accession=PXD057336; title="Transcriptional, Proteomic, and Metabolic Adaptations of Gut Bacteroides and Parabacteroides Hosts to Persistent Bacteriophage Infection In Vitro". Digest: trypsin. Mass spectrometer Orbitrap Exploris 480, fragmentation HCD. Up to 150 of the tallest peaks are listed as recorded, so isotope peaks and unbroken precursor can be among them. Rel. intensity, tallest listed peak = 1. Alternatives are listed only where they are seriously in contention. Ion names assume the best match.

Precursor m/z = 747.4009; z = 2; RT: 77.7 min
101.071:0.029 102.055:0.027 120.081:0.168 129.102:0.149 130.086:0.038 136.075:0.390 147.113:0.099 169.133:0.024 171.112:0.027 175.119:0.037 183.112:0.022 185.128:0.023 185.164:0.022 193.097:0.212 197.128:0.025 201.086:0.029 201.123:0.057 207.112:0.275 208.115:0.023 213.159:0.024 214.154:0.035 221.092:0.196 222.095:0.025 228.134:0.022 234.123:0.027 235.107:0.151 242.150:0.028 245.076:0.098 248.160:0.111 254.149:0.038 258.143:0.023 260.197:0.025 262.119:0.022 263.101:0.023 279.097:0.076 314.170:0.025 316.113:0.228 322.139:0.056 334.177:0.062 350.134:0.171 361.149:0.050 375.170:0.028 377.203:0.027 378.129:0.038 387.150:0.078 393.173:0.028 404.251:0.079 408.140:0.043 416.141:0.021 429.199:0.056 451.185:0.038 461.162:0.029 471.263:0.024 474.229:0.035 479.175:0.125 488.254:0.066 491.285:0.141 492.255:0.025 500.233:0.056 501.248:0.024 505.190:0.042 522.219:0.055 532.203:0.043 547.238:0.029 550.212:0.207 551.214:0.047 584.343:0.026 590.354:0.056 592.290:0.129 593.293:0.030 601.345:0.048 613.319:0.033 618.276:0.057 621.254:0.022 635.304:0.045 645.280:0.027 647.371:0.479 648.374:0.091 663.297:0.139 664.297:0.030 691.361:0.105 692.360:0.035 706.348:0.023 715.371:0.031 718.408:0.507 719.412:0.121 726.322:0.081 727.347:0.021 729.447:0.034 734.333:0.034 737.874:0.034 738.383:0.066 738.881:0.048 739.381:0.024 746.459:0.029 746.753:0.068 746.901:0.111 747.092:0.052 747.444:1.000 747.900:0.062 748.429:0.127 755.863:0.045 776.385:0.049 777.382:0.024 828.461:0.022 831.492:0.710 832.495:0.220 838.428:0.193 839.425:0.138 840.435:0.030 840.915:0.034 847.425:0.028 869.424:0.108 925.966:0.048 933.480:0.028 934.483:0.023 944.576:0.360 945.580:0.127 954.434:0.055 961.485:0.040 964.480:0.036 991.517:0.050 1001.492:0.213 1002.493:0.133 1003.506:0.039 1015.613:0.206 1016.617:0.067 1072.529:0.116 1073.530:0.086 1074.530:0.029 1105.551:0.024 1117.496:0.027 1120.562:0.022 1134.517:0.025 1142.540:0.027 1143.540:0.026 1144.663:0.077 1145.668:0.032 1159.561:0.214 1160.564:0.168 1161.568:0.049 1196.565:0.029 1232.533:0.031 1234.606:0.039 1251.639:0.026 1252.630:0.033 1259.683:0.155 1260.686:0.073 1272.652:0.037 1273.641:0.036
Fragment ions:
m/z 147.113: y1 +K
m/z 248.160: y2 +T
m/z 404.251: y4 +GV
m/z 491.285: y5 +S
m/z 590.354: y6 +V
m/z 647.371: y7 +G
m/z 718.408: y8 +A
m/z 831.492: y9 +L
m/z 944.576: y10 +I
m/z 1015.613: y11 +A
m/z 1144.663: y12 +E
m/z 1259.683: y13 +D
m/z 235.107: b2 +AY
m/z 350.134: b3 +D
m/z 479.175: b4 +E
m/z 550.212: b5 +A
m/z 663.297: b6 +I
m/z 776.385: b7 +L
m/z 847.425: b8 +A
m/z 129.102: y1-H2O
m/z 130.086: y1-NH3
m/z 461.162: b4-H2O
m/z 532.203: b5-H2O
m/z 1072.529: b11-H2O
m/z 207.112: a2
m/z 322.139: a3
m/z 451.185: a4
m/z 522.219: a5
m/z 635.304: a6
m/z 738.383: precursor-H2O++
m/z 183.112: internal-VT-H2O
m/z 185.128: internal-AI
m/z 201.086: internal-EA
m/z 201.123: internal-VT
m/z 228.134: internal-AGV
m/z 242.150: internal-LAG
m/z 245.076: internal-DE
m/z 258.143: internal-GVT
m/z 279.097: internal-YD
m/z 314.170: internal-EAI
m/z 316.113: internal-DEA
m/z 408.140: internal-YDE
m/z 429.199: internal-DEAI
m/z 102.055: immonium E
m/z 136.075: immonium Y
m/z 208.115: a2 isotope
m/z 551.214: b5 isotope
m/z 648.374: y7 isotope
m/z 664.297: b6 isotope
m/z 719.412: y8 isotope
m/z 738.881: precursor-H2O++ isotope
m/z 739.381: precursor-H2O++ 2nd isotope
m/z 777.382: b7 isotope
m/z 832.495: y9 isotope
m/z 945.580: y10 isotope
m/z 1016.617: y11 isotope
m/z 1073.530: b11-H2O isotope
m/z 1074.530: b11-H2O 2nd isotope
m/z 1145.668: y12 isotope
m/z 1260.686: y13 isotope
Best candidate: AYDEAILAGVSGVTK (90%)
Elemental formula: C66H108N16O23
Calculated mass: 1492.7773 Da
Bond coverage: 12 of 14
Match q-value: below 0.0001
Observed mass: 1492.787 Da
Order taken from the database: A1-Y2, G12-V13
Apparently also in the isolation window: GYLSAYFVTNTEK (2+), giving b2 221.092, b3 334.177, y3 377.203, y5 592.290, y6 691.361, y7 838.428, y8 1001.492, b9 1002.493, y10 1159.561, y11 1272.652